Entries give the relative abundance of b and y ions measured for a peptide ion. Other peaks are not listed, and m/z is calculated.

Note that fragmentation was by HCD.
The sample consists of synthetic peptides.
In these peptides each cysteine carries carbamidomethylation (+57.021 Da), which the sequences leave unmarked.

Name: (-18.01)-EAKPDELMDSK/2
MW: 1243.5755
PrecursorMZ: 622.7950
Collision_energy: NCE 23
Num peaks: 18
147.113 10 y1
234.145 100 y2
311.171 16 b3
349.172 10 y3
408.224 3 b4
467.713 6 y8²⁺
480.212 8 y4
523.251 13 b5
531.760 11 y9²⁺
593.296 10 y5
652.294 8 b6
722.339 10 y6
765.378 5 b7
837.366 3 y7
896.418 4 b8
934.419 52 y8
1011.445 56 b9
1098.477 4 b10

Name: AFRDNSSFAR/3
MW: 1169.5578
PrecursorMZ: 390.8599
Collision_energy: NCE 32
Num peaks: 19
175.119 64 y1
197.116 4 y3²⁺
219.113 11 b2
246.156 73 y2
302.646 1 b5²⁺
346.162 2 b6²⁺
375.214 7 b3
393.224 100 y3
476.733 26 y8²⁺
480.257 61 y4
490.241 19 b4
550.268 44 y9²⁺
567.289 13 y5
604.284 27 b5
681.331 5 y6
691.316 9 b6
778.348 5 b7
796.358 5 y7
925.416 1 b8

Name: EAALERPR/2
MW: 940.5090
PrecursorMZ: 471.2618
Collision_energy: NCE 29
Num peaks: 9
175.119 12 y1
201.087 32 b2
272.124 26 b3
272.172 38 y2
371.222 42 y6²⁺
406.741 100 y7²⁺
428.273 29 y3
557.315 11 y4
741.437 16 y6

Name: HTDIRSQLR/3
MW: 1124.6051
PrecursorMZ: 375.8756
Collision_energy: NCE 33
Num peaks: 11
175.119 14 y1
239.114 5 b2
288.203 2 y2
330.201 2 y5²⁺
354.141 9 b3
386.743 100 y6²⁺
416.262 3 y3
419.712 1 b7²⁺
444.257 5 y7²⁺
494.780 21 y8²⁺
503.294 18 y4

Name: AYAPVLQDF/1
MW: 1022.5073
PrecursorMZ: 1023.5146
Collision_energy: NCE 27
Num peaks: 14
166.086 4 y1
235.108 6 b2
281.113 1 y2
306.145 10 b3
403.198 8 b4
409.172 13 y3
502.266 25 b5
522.256 18 y4
615.350 25 b6
621.324 1 y5
718.377 100 y6
743.409 12 b7
789.414 22 y7
858.436 4 b8

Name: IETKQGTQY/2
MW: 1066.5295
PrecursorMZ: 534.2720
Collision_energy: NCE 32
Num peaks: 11
182.081 45 y1
243.134 64 b2
310.140 8 y2
344.182 5 b3
596.267 14 y5
600.335 8 b5
724.362 18 y6
758.404 7 b7
825.410 100 y7
886.463 5 b8
954.453 42 y8

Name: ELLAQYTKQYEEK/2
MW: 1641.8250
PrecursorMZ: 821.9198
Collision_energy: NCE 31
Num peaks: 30
147.113 20 y1
243.134 100 b2
276.155 31 y2
356.218 40 b3
405.198 10 y3
427.255 14 b4
474.263 2 b8²⁺
538.293 3 b9²⁺
544.767 4 y8²⁺
555.314 6 b5
568.261 19 y4
608.796 9 y9²⁺
644.314 32 y10²⁺
696.320 21 y5
700.856 37 y11²⁺
718.377 5 b6
748.867 1 b12²⁺
757.398 9 y12²⁺
819.425 2 b7
824.415 19 y6
925.463 37 y7
947.520 1 b8
1075.578 5 b9
1088.526 50 y8
1216.584 25 y9
1238.642 5 b10
1287.622 39 y10
1367.684 6 b11
1400.706 12 y11
1496.727 3 b12

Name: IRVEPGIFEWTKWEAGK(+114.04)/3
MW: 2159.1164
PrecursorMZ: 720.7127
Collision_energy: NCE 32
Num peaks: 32
195.111 2 y3²⁺
261.156 47 y1
298.182 3 b5²⁺
318.177 29 y2
326.692 3 b6²⁺
383.235 6 b7²⁺
389.214 15 y3
456.769 5 b8²⁺
498.303 27 b4
518.257 5 y4
521.290 6 b9²⁺
560.283 4 y8²⁺
614.330 3 b10²⁺
652.378 70 b6
664.854 3 b11²⁺
704.336 13 y5
765.462 100 b7
821.941 9 b13²⁺
832.431 17 y6
886.462 16 b14²⁺
912.530 32 b8
921.981 6 b15²⁺
933.479 24 y7
950.491 7 b16²⁺
1024.023 8 y16²⁺
1041.573 61 b9
1119.558 18 y8
1227.652 11 b10
1248.601 7 y9
1328.700 13 b11
1395.669 3 y10
1456.795 4 b12

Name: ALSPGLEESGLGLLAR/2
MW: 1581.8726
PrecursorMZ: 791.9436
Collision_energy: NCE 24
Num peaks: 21
175.119 3 y1
185.128 4 b2
246.156 2 y2
272.160 9 b3
359.240 3 y3
472.324 1 y4
529.346 4 y5
539.319 2 b6
642.430 2 y6
656.367 100 y13²⁺
668.361 2 b7
699.451 4 y7
699.883 41 y14²⁺
786.483 5 y8
797.404 1 b8
915.526 6 y9
1044.568 11 y10
1157.652 2 y11
1214.674 3 y12
1311.727 10 y13
1398.759 3 y14

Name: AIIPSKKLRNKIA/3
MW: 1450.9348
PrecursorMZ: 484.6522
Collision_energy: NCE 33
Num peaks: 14
185.128 29 b2
203.139 2 y2
298.213 2 b3
485.830 5 y8²⁺
529.346 9 y9²⁺
577.872 100 y10²⁺
601.378 2 y5
625.409 4 b11²⁺
634.414 29 y11²⁺
690.956 1 y12²⁺
714.462 4 y6
842.557 6 y7
970.652 2 y8
1057.684 3 y9

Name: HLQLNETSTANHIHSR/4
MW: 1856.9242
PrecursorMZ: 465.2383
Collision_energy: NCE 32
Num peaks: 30
175.119 23 y1
190.108 2 b3²⁺
200.109 3 y3²⁺
251.150 53 b2
256.651 4 y4²⁺
262.151 25 y2
303.672 5 b5²⁺
312.498 2 y8³⁺
325.180 22 y5²⁺
341.509 2 y9³⁺
368.193 10 b6²⁺
379.209 68 b3
382.202 24 y6²⁺
399.210 78 y3
417.720 35 y7²⁺
418.717 5 b7²⁺
468.244 46 y8²⁺
492.293 43 b4
511.760 100 y9²⁺
512.757 8 b9²⁺
562.284 38 y10²⁺
606.336 33 b5
626.805 9 y11²⁺
649.353 26 y5
683.827 4 y12²⁺
735.378 25 b6
763.396 18 y6
834.433 15 y7
836.426 3 b7
935.481 4 y8

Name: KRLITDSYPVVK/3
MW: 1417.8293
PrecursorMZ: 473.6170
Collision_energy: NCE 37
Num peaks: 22
147.113 62 y1
173.128 20 y3²⁺
199.647 4 b3²⁺
221.655 17 y4²⁺
246.181 82 y2
285.203 13 b2
306.713 3 b5²⁺
345.250 12 y3
364.227 8 b6²⁺
398.287 11 b3
407.743 7 b7²⁺
442.302 100 y4
489.274 8 b8²⁺
511.371 12 b4
605.366 11 y5
612.419 5 b5
692.398 14 y6
727.446 38 b6
807.425 15 y7
814.478 26 b7
908.472 6 y8
977.541 20 b8

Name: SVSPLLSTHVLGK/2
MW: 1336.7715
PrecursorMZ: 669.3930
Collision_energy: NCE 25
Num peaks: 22
147.113 1 y1
187.108 14 b2
204.134 8 y2
274.140 12 b3
317.218 5 y3
371.193 1 b4
416.287 2 y4
484.277 2 b5
532.827 84 y10²⁺
553.346 2 y5
567.830 2 b11²⁺
576.343 100 y11²⁺
597.361 3 b6
625.877 2 y12²⁺
654.393 4 y6
741.425 19 y7
854.509 12 y8
967.594 5 y9
1021.568 3 b10
1064.646 23 y10
1134.652 5 b11
1151.678 12 y11